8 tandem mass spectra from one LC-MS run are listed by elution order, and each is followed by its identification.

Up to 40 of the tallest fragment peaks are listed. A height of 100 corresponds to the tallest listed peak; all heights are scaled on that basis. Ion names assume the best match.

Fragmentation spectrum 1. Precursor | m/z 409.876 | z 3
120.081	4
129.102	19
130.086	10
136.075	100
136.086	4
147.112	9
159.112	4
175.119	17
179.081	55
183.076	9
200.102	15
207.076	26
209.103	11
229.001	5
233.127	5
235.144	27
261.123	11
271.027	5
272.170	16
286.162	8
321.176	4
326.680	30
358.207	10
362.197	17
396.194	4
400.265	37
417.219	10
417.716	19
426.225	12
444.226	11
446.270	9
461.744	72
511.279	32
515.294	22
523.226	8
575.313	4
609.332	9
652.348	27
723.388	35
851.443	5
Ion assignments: 175.119 = y1, 272.170 = y2, 400.265 = y3, 515.294 = y4, 652.348 = y5, 326.680 = y5++, 723.388 = y6, 362.197 = y6++, 851.443 = y7, 426.225 = y7++, 461.744 = y8++, 511.279 = y9++, 207.076 = b1, 417.219 = y7-H2O++, 417.716 = y7-NH3++, 179.081 = a1, 200.102 = int AQ, 209.103 = int AH, 136.075 = imm(Y)
Proposed peptides:
#1 (+43.01)-YVAQAHDKPR, probability 0.99
Theoretical neutral mass: 1226.6156 Da | Explained intensity: 76% | Bond coverage: 9 of 9 | Neutral mass: 1226.606 Da

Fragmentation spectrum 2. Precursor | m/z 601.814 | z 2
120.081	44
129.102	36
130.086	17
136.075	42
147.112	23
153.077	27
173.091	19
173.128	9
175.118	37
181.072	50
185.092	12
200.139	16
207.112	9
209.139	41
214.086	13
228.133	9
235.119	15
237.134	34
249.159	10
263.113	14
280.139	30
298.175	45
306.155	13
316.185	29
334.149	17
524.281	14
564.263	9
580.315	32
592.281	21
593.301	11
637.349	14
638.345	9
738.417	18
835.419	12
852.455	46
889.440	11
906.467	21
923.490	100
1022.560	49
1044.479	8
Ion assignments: 175.118 = y1, 524.281 = y4, 738.417 = y6, 852.455 = y7, 923.490 = y8, 1022.560 = y9, 181.072 = b1, 280.139 = b2, 906.467 = y8-NH3, 153.077 = a1, 593.301 = parent-NH3++, 136.075 = imm(Y)
Proposed peptides:
#1 (+43.01)-HVANTLSVYR, probability 0.99
Theoretical neutral mass: 1201.6204 Da | Explained intensity: 45% | Bond coverage: 6 of 9 | Neutral mass: 1201.613 Da

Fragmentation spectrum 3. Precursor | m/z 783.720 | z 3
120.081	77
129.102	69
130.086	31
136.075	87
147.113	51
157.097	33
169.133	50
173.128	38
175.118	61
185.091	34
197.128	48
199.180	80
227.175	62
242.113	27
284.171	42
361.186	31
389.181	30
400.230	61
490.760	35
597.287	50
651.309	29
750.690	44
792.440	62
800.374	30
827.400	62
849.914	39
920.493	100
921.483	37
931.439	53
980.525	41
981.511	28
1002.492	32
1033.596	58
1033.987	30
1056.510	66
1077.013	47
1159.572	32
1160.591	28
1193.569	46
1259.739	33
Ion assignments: 147.113 = y1, 284.171 = y2, 1056.510 = y10, 1193.569 = y11, 597.287 = y11++, 800.374 = y15++, 849.914 = y16++, 931.439 = y17++, 1077.013 = y20++, 750.690 = y21+++, 197.128 = b2, 651.309 = b6, 129.102 = y1-H2O, 130.086 = y1-NH3, 169.133 = a2, 242.113 = int PSG, 389.181 = int PSGF, 120.081 = imm(F), 136.075 = imm(Y)
Proposed peptides:
#1 VPSGFYVGSYVHGAMQ(+0.98)SPSLHK, probability 0.90
Theoretical neutral mass: 2348.1260 Da | Explained intensity: 48% | Bond coverage: 9 of 21 | Neutral mass: 2348.138 Da

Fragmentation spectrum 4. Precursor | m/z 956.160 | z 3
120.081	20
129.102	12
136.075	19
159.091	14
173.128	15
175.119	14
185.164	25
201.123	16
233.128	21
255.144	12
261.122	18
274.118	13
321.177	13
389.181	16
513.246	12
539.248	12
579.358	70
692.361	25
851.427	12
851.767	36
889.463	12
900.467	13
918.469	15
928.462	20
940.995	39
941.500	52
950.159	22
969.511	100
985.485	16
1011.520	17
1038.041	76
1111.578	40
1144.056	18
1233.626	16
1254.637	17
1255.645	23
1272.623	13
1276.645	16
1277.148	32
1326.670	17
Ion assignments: 175.119 = y1, 579.358 = y5, 1326.670 = y11, 940.995 = y16++, 969.511 = y17++, 1038.041 = y18++, 1111.578 = y19++, 1276.645 = y22++, 851.427 = y22+++, 201.123 = b2, 928.462 = b8, 985.485 = b9, 692.361 = b13++, 1144.056 = b20++, 255.144 = y2-NH3, 173.128 = a2, 900.467 = a8, 950.159 = parent-NH3+++, 120.081 = imm(F), 136.075 = imm(Y), 159.091 = imm(W), 851.767 = y22+++ M+1, 941.500 = y16++ M+1, 1277.148 = y22++ M+1
Proposed peptides:
#1 LSISGWFHGPSLTRPPNYFEPPIPR isolated at M+1, probability 0.90
Theoretical neutral mass: 2864.4762 Da | Explained intensity: 74% | Bond coverage: 10 of 24 | Neutral mass: 2865.458 Da (M+1 peak)

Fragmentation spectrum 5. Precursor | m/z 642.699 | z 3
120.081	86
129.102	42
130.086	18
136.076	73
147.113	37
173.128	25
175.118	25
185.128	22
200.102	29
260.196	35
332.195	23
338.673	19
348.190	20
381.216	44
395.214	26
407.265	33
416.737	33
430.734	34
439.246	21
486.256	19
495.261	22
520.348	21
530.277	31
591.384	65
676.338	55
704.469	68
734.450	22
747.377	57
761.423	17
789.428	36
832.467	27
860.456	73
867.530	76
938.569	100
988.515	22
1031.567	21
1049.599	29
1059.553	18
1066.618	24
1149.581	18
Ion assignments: 147.113 = y1, 260.196 = y2, 407.265 = y3, 520.348 = y4, 591.384 = y5, 704.469 = y6, 867.530 = y7, 938.569 = y8, 1066.618 = y9, 676.338 = b5, 338.673 = b5++, 789.428 = b6, 395.214 = b6++, 860.456 = b7, 430.734 = b7++, 988.515 = b8, 1059.553 = b9, 530.277 = b9++, 129.102 = y1-H2O, 130.086 = y1-NH3, 1049.599 = y9-NH3, 761.423 = a6, 832.467 = a7, 185.128 = int LA, 200.102 = int AQ, 332.195 = int ALF, 348.190 = int AYL, 120.081 = imm(F), 136.076 = imm(Y)
Proposed peptides:
#1 KRDFELAQAYLALFLK, probability 0.99
Theoretical neutral mass: 1925.0775 Da | Explained intensity: 79% | Bond coverage: 11 of 15 | Neutral mass: 1925.075 Da

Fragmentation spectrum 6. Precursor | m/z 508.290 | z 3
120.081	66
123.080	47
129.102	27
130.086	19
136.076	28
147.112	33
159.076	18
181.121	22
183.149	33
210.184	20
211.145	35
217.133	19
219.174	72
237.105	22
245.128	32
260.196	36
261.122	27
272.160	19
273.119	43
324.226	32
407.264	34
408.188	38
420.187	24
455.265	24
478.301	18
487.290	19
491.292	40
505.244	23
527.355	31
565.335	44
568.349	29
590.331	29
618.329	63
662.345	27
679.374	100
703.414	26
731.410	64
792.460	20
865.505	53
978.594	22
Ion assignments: 147.112 = y1, 260.196 = y2, 407.264 = y3, 478.301 = y4, 565.335 = y5, 679.374 = y6, 792.460 = y7, 261.122 = b2, 408.188 = b3, 505.244 = b4, 618.329 = b5, 731.410 = b6, 129.102 = y1-H2O, 130.086 = y1-NH3, 662.345 = y6-NH3, 590.331 = a5, 703.414 = a6, 159.076 = int SA, 183.149 = int PI-CO, 211.145 = int PI, 217.133 = int PF-CO, 245.128 = int PF, 273.119 = int NSA, 324.226 = int PIL, 420.187 = int NSAF, 455.265 = int PFPI, 568.349 = int PFPIL, 120.081 = imm(F), 136.076 = imm(Y)
Proposed peptides:
#1 YPFPILINSAFLK, probability 0.99
Theoretical neutral mass: 1521.8595 Da | Explained intensity: 73% | Bond coverage: 11 of 12 | Neutral mass: 1521.848 Da

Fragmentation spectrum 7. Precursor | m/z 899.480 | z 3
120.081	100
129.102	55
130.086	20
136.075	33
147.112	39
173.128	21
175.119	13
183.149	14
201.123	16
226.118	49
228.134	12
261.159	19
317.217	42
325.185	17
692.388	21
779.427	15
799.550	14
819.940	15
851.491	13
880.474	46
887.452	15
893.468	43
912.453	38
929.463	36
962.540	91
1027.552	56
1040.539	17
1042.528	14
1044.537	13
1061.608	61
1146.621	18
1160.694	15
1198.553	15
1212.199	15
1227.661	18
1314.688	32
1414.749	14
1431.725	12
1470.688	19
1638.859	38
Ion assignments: 147.112 = y1, 317.217 = y3, 692.388 = y6, 779.427 = y7, 880.474 = y8, 1027.552 = y9, 1227.661 = y11, 1314.688 = y12, 1638.859 = y15, 819.940 = y15++, 1146.621 = y21++, 929.463 = b8, 129.102 = y1-H2O, 130.086 = y1-NH3, 1040.539 = b9-NH3, 893.468 = parent-NH3+++, 173.128 = int SI-CO, 201.123 = int SI, 226.118 = int PQ, 228.134 = int QV, 261.159 = int IF, 325.185 = int PQV, 120.081 = imm(F)
Proposed peptides:
#1 QFQFGHALKPQVSSIFTSFLDGLK isolated at M+1, probability 0.90
Theoretical neutral mass: 2694.4170 Da | Explained intensity: 64% | Bond coverage: 11 of 23 | Neutral mass: 2695.418 Da (M+1 peak)

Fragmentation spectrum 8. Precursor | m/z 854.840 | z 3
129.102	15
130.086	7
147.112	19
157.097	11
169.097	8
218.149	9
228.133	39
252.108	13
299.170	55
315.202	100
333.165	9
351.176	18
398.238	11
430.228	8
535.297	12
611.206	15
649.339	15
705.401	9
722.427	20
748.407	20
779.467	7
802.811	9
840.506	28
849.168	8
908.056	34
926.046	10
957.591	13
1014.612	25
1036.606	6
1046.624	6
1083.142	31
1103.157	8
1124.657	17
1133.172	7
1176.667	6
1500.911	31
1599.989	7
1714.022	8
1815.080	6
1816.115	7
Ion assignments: 147.112 = y1, 218.149 = y2, 315.202 = y3, 430.228 = y4, 1036.606 = y10, 908.056 = y17++, 957.591 = y18++, 1014.612 = y19++, 1083.142 = y20++, 802.811 = y23+++, 157.097 = b1, 228.133 = b2, 299.170 = b3, 398.238 = b4, 535.297 = b5, 649.339 = b6, 748.407 = b7, 1124.657 = b21++, 130.086 = y1-NH3, 1500.911 = y14-NH3, 129.102 = a1, 849.168 = parent-NH3+++, 169.097 = int PA, 252.108 = int HN, 351.176 = int VHN
Proposed peptides:
#1 (+43.01)-IAAVHNVPLSVLIRPLPSVLDPAK, probability 0.99
Theoretical neutral mass: 2561.5057 Da | Explained intensity: 78% | Bond coverage: 12 of 23 | Neutral mass: 2561.498 Da

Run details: The biological source of the sample is Homo sapiens. Sample details: run type: fraction series; strain: HEK293; material: cells; dose: 1 mg peptide; fraction: 06. The proteins had been digested by trypsin. Fragmentation technique: HCD.